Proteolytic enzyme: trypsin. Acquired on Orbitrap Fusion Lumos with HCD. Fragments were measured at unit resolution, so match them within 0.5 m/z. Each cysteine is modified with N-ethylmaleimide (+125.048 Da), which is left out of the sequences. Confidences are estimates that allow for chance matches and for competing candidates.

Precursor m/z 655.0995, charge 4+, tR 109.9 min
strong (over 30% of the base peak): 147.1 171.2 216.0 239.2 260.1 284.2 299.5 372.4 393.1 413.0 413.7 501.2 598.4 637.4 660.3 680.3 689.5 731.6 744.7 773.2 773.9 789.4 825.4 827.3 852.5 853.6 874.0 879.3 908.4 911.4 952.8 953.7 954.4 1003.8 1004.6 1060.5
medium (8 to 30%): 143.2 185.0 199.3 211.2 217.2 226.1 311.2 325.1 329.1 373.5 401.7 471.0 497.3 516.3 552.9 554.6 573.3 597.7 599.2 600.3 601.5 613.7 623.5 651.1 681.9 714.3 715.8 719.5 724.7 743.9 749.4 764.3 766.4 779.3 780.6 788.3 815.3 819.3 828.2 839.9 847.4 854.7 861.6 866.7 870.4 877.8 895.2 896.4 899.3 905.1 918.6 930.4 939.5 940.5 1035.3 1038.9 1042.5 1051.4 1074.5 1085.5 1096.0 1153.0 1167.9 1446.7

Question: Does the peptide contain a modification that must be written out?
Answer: The answer is no.

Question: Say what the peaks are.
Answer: 147.1 [y1 +K]; 260.1 [y2 +L]; 689.5 [y6]; 939.5 [y8 +LH]; 788.3 [y13²⁺]; 1003.8 [y17²⁺]; 1060.5 [y18²⁺ +L]; 1167.9 [y20²⁺ +SQ]; 171.2 [b2 +VA]; 284.2 [b3 +L]; 1042.5 [b10]; 766.4 [b14²⁺]; 839.9 [b15²⁺ +F]; 143.2 [a2]; 896.4 [b16²⁺ or b9-NH3]; 940.5 [y8 M+1]

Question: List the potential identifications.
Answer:
1. VALSQLTSLEMKDDFLHGLQMLK, probability 99%

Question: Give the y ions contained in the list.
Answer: y1, y2, y6, y8, y13, y17, y18 and y20.

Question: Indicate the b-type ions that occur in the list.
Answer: b2, b3, b10, b14 and b15.

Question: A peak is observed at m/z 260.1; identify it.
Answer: m/z 260.1 is due to y2, that is, the last 2 residues (LK), charge 1+.

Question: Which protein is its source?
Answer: Protein O-mannose kinase (POMK, Q9H5K3, Homo sapiens), residues 105 to 127.